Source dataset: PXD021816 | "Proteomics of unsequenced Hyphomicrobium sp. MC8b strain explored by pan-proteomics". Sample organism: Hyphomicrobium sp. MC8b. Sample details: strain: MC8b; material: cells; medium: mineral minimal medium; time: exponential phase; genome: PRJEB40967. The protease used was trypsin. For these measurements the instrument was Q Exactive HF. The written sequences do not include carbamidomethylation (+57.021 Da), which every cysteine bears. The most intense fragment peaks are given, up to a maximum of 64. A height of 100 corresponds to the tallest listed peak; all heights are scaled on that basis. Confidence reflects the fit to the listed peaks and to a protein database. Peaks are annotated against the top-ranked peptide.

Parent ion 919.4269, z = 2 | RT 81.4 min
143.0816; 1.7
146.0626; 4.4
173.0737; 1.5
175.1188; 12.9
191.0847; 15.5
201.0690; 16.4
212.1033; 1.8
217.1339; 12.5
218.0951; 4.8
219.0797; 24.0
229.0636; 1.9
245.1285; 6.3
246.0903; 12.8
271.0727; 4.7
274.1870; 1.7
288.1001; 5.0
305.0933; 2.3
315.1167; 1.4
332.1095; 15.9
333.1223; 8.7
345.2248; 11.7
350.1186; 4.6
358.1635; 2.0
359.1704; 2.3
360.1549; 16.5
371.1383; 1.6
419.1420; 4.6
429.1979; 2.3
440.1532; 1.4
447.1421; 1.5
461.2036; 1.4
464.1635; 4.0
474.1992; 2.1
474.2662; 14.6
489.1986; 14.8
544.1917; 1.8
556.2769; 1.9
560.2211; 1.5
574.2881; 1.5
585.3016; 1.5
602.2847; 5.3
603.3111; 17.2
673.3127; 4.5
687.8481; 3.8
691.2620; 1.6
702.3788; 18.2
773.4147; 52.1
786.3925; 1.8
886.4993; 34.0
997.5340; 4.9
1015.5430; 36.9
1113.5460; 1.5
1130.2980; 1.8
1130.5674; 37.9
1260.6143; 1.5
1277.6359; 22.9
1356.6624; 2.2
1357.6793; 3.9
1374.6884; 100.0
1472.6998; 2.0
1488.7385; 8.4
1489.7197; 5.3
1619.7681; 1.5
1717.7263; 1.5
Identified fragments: y1 175.1188 | a2 191.0847 | b2-H2O 201.0690 | internal NP 212.1033 | internal PF-CO 217.1339 | internal MN-CO 218.0951 | b2 219.0797 | internal PF 245.1285 | internal MN 246.0903 | y2 274.1870 | b3-H2O 332.1095 | internal SMN 333.1223 | y3 345.2248 | b3 350.1186 | internal DEI 358.1635 | internal NPF 359.1704 | internal PFD 360.1549 | internal DEIA 429.1979 | b4 464.1635 | internal NPFD 474.1992 | y4 474.2662 | internal PFDE 489.1986 | b5-NH3 544.1917 | y5-H2O 585.3016 | internal PFDEI 602.2847 | y5 603.3111 | y12(2+) 687.8481 | b6-NH3 691.2620 | y6 702.3788 | y7 773.4147 | y8 886.4993 | y9-H2O 997.5340 | y9 1015.5430 | y10-NH3 1113.5460 | y10 1130.5674 | y11-NH3 1260.6143 | y11 1277.6359 | y12 1374.6884 | y13 1488.7385 | y14 1619.7681
Peptide candidates:
  MSMNPFDEIAVEEAVR (99%)
Chemical formula: C78H124N20O27S2; Share of listed intensity explained: 90%; Bond coverage: 14 of 15; Neutral mass: 1836.839 Da